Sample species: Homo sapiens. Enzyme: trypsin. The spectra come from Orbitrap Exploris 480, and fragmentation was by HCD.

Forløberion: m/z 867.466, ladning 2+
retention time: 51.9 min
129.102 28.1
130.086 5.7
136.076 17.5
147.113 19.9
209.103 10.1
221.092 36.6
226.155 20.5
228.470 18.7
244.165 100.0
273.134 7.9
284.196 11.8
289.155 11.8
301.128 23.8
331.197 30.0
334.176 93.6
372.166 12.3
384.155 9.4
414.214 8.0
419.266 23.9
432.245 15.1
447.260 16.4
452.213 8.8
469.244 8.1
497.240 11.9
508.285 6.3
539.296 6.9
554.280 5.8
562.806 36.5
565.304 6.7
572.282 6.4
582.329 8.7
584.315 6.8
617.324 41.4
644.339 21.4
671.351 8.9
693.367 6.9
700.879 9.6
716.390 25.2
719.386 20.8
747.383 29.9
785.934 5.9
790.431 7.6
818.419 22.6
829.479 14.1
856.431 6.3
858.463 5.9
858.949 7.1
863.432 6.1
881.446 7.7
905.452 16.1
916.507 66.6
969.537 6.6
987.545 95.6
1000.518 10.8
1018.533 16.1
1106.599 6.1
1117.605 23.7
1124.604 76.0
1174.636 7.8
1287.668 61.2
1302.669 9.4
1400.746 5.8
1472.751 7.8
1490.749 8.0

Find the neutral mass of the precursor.
The m/z less the proton mass (1.00728), all multiplied by 2, is 1732.917 Da.

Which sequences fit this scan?
YGLIYHASLVGQTSPK - near certain, 99%

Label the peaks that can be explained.
* 147.113 = y1
* 244.165 = y2
* 331.197 = y3
* 432.245 = y4
* 617.324 = y6
* 716.390 = y7
* 829.479 = y8
* 916.507 = y9
* 987.545 = y10
* 1124.604 = y11
* 562.806 = y11²⁺
* 1287.668 = y12
* 644.339 = y12²⁺
* 1400.746 = y13
* 700.879 = y13²⁺
* 785.934 = y15²⁺
* 221.092 = b2
* 334.176 = b3
* 447.260 = b4
* 747.383 = b6
* 818.419 = b7
* 905.452 = b8
* 1018.533 = b9
* 1117.605 = b10
* 1174.636 = b11
* 1490.749 = b14
* 129.102 = y1-H2O
* 130.086 = y1-NH3
* 226.155 = y2-H2O
* 969.537 = y10-H2O
* 1106.599 = y11-H2O
* 1000.518 = b9-H2O
* 693.367 = b13-H2O²⁺
* 1472.751 = b14-H2O
* 419.266 = a4
* 719.386 = a6
* 858.463 = prec-H2O²⁺
* 858.949 = prec-NH3²⁺
* 209.103 = internal-HA
* 273.134 = internal-YH-CO
* 284.196 = internal-GLI
* 301.128 = internal-YH
* 372.166 = internal-YHA
* 414.214 = internal-IYH
* 136.076 = Imm-Y